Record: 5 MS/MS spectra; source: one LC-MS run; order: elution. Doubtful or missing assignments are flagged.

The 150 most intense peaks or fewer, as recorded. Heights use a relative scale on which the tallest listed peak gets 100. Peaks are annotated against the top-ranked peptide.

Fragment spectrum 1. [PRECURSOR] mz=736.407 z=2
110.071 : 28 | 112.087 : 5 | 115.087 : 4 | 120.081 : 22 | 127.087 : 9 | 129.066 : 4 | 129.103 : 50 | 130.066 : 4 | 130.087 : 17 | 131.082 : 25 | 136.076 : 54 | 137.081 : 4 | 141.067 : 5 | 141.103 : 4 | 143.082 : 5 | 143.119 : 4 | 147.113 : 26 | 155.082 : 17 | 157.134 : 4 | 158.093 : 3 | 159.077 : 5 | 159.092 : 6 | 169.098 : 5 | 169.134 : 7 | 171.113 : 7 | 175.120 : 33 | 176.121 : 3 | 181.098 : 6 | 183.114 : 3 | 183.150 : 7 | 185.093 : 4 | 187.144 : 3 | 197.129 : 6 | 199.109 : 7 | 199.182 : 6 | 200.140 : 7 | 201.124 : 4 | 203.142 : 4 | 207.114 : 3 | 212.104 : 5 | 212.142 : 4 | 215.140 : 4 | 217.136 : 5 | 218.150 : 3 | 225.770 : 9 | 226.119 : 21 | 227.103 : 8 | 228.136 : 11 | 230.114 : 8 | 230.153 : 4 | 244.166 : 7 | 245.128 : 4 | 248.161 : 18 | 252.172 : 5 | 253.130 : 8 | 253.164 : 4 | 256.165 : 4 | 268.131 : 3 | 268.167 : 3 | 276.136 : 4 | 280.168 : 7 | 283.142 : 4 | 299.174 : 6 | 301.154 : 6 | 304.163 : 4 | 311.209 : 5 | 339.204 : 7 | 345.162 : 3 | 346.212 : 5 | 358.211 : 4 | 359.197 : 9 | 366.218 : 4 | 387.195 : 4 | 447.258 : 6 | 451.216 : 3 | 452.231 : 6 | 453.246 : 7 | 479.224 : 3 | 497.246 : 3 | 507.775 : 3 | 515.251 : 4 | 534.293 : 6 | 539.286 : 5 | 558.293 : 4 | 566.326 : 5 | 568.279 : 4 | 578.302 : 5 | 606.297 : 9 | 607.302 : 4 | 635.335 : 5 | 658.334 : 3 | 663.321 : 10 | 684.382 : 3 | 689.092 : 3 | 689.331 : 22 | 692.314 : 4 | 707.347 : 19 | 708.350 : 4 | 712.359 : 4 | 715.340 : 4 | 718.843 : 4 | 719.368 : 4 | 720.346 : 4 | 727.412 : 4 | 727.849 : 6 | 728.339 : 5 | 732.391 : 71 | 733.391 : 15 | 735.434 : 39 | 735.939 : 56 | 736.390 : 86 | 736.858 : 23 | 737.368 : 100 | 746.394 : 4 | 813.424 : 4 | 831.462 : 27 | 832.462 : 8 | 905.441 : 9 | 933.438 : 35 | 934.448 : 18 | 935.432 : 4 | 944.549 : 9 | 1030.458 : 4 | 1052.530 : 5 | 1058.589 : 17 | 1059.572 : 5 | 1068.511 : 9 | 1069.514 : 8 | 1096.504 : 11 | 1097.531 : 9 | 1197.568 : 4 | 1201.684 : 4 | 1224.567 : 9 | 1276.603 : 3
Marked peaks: -
Peptide call: unidentified

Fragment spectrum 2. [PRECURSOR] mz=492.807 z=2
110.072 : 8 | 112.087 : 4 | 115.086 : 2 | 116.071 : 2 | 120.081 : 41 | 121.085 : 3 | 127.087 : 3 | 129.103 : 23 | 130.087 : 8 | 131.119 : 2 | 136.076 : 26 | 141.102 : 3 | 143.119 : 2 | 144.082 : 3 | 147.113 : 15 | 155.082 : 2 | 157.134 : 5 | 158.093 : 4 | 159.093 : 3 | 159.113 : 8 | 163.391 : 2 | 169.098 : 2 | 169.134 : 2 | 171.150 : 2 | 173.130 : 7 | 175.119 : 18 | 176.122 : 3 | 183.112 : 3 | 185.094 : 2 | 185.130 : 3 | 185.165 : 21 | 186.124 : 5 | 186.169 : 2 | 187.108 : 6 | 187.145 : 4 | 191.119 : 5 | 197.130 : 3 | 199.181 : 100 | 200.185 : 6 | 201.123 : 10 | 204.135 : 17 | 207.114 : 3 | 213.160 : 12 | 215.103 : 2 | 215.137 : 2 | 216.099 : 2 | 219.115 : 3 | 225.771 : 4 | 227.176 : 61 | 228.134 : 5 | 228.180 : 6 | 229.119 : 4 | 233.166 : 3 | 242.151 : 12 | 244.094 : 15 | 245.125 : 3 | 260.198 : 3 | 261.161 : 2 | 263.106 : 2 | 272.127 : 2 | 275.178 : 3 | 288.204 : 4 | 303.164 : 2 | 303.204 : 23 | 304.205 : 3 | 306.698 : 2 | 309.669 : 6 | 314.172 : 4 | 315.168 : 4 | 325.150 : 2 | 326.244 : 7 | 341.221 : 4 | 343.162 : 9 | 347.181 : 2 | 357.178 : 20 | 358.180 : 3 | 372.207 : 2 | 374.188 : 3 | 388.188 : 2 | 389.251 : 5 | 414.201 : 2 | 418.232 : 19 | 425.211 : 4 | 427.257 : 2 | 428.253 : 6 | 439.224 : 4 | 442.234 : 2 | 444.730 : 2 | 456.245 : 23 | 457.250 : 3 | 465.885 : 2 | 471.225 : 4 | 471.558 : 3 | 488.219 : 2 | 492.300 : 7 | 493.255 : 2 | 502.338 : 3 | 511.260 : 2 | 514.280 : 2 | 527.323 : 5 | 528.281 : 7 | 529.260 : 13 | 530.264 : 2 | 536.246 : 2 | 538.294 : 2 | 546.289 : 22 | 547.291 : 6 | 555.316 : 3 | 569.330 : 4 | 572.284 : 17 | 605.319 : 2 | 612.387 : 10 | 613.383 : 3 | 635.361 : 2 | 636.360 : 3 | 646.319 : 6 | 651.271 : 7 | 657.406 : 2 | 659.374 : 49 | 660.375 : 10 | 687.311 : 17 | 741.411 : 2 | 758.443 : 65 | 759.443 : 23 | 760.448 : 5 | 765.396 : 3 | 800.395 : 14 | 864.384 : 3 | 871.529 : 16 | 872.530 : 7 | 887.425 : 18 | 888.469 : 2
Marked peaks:
- 129.103: y1-H2O
- 130.087: y1-NH3
- 147.113: y1
- 185.165: int LV-CO
- 186.124: y2-H2O
- 186.169: int LV-CO iso1
- 187.108: y2-NH3
- 199.181: a2
- 200.185: a2 iso1
- 204.135: y2
- 213.160: int LV
- 215.103: int DV
- 216.099: int QD-CO
- 227.176: b2
- 228.180: b2 iso1
- 242.151: int LQ
- 244.094: int QD
- 272.127: int DVG
- 303.204: y3
- 304.205: y3 iso1
- 326.244: b3
- 341.221: int VLQ
- 343.162: int QDV
- 357.178: int LQD
- 358.180: int LQD iso1
- 418.232: y4
- 456.245: int VLQD
- 457.250: int VLQD iso1
- 528.281: y5-H2O
- 529.260: y5-NH3
- 530.264: y5-NH3 iso1
- 546.289: y5
- 547.291: y5 iso1
- 659.374: y6
- 660.375: y6 iso1
- 741.411: y7-NH3
- 758.443: y7
- 759.443: y7 iso1
- 760.448: y7 iso2
- 871.529: y8
- 872.530: y8 iso1
Peptide call: ILVLQDVGK (prob. 99%)
Molecular formula: C45H81N11O13
Explained intensity: 60%
Cleavages seen: 8 of 8
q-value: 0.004

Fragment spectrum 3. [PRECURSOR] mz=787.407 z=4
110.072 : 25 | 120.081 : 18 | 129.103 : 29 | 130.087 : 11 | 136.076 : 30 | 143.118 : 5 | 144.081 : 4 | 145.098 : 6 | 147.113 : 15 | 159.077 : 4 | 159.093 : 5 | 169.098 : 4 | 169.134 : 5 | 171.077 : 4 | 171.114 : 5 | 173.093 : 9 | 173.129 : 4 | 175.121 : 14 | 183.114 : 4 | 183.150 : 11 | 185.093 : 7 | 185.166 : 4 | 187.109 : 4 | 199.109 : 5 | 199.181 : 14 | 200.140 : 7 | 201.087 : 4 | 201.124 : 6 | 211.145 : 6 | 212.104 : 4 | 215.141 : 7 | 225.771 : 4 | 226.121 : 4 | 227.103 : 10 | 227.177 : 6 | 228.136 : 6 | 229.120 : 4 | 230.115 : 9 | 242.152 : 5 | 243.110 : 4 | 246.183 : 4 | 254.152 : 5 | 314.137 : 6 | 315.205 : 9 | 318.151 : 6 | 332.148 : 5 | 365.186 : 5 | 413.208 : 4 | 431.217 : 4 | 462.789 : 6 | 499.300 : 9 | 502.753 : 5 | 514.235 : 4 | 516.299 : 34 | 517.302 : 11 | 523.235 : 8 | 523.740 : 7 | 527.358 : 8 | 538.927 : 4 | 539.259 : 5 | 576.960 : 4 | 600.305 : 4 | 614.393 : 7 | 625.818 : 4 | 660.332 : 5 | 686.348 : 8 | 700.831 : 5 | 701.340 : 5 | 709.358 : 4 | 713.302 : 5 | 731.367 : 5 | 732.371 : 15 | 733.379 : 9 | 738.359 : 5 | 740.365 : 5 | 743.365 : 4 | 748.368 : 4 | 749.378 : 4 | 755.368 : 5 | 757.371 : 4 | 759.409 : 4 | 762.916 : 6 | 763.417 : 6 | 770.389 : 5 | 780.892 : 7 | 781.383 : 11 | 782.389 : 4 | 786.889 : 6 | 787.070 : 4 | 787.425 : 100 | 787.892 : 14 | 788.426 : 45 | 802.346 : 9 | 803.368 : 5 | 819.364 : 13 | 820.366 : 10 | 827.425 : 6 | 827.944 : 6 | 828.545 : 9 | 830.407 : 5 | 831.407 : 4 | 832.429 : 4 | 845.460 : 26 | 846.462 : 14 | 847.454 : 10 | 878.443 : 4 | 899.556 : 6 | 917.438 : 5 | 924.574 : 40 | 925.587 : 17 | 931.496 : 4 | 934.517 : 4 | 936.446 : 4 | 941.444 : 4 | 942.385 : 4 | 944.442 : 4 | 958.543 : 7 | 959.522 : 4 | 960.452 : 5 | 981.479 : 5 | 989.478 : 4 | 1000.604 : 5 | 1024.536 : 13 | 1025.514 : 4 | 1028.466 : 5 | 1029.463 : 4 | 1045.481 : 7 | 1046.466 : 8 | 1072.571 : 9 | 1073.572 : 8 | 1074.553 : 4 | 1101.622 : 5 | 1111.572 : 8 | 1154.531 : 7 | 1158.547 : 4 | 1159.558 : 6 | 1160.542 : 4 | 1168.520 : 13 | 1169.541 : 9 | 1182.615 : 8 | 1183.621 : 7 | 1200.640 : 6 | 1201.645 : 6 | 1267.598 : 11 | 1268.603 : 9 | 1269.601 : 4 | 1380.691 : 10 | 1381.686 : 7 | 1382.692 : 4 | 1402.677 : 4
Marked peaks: -
Peptide call: not identified

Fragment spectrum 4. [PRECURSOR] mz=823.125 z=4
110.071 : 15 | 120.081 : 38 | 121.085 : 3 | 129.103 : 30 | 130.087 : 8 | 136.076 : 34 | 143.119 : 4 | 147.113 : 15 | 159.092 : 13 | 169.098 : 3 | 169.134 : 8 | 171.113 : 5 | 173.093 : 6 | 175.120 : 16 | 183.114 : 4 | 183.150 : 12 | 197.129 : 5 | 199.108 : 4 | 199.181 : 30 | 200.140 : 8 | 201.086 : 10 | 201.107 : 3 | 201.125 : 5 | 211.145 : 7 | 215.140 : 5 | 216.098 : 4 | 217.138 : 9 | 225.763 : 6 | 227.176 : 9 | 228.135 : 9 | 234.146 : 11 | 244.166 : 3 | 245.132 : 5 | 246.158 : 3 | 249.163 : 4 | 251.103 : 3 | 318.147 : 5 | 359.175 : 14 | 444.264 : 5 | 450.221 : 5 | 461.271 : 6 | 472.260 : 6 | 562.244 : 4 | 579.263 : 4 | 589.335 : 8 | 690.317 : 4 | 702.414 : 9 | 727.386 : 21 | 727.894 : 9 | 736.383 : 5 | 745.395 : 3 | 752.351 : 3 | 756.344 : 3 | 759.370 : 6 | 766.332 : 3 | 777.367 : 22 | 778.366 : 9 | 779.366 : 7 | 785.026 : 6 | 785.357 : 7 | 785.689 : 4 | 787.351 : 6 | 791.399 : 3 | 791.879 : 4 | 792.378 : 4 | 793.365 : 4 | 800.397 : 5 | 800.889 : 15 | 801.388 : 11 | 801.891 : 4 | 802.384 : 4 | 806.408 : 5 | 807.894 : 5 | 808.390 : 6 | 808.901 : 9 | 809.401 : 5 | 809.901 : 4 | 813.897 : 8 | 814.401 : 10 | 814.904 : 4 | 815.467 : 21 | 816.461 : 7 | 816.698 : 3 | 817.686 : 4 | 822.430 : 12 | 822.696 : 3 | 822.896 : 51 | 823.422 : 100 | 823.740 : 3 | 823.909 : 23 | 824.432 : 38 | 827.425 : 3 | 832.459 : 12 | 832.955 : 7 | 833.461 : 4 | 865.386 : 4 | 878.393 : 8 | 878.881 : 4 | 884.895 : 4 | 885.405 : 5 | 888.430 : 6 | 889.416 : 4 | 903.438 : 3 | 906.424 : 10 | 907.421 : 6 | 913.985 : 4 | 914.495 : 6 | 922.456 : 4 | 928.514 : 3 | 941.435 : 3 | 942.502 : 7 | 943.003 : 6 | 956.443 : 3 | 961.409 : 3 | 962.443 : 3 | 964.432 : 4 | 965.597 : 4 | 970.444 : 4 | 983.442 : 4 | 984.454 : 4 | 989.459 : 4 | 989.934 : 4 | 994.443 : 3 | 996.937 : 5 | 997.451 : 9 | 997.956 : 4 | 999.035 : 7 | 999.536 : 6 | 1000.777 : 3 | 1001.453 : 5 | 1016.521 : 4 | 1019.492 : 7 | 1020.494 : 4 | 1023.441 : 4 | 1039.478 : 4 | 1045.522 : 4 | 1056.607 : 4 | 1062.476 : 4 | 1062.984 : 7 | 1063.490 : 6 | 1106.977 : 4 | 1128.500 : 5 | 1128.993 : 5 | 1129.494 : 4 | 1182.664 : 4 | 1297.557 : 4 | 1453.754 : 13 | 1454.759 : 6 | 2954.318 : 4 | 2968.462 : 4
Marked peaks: -
Peptide call: unassigned

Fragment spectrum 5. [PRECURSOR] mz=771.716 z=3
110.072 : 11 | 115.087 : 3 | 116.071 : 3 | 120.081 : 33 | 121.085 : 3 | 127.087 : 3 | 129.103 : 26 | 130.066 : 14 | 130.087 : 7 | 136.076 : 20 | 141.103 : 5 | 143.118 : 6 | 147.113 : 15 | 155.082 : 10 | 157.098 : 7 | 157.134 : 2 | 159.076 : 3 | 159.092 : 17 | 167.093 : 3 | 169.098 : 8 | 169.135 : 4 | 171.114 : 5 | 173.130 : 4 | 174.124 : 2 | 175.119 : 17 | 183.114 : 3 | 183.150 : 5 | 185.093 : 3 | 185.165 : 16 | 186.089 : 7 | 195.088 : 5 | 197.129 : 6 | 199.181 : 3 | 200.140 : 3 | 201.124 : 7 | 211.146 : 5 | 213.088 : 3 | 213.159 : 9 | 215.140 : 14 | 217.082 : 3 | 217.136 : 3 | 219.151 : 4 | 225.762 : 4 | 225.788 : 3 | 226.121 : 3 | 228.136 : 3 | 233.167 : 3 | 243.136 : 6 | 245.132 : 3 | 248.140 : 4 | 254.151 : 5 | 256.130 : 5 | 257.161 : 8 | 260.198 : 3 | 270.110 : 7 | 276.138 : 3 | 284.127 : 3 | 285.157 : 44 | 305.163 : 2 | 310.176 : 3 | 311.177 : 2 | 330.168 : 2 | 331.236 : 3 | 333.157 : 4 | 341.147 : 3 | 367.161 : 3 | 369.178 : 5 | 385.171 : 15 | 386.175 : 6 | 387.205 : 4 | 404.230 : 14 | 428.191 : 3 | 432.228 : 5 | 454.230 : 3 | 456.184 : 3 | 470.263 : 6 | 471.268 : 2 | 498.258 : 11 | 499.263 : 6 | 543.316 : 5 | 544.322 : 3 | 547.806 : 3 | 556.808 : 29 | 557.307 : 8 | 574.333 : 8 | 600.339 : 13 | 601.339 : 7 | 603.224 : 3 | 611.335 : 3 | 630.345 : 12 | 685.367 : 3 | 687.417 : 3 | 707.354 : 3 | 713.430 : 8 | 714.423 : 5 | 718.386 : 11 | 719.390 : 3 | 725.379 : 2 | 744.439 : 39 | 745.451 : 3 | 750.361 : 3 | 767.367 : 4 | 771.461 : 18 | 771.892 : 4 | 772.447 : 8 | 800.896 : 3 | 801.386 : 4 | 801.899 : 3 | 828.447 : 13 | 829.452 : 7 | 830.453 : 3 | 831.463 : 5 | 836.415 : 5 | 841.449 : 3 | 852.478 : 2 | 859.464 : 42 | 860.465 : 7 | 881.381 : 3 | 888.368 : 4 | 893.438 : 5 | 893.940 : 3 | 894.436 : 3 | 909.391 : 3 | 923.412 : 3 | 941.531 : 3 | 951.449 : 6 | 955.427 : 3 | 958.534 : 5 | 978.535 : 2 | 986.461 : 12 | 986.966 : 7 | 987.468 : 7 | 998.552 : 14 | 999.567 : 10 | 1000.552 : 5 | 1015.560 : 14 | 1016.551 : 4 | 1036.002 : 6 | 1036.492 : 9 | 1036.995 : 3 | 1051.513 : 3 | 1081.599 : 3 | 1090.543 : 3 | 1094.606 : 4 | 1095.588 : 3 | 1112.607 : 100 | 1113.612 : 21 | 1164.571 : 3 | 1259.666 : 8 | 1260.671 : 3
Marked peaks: -
Peptide call: no reliable match

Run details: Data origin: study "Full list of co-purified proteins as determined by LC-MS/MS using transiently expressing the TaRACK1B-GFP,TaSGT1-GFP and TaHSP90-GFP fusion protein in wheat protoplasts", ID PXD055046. The sample material stems from Triticum aestivum. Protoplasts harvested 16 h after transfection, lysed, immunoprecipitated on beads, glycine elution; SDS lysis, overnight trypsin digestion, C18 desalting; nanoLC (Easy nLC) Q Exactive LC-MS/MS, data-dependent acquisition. Recorded for this sample: material: protoplasts; genotype: transient expression of TaSGT1-GFP; treatment: bait TaSGT1-GFP; time: 16 h after transfection; extract: immunoprecipitation eluate. Protein digestion was performed with trypsin. Ion dissociation was performed by HCD.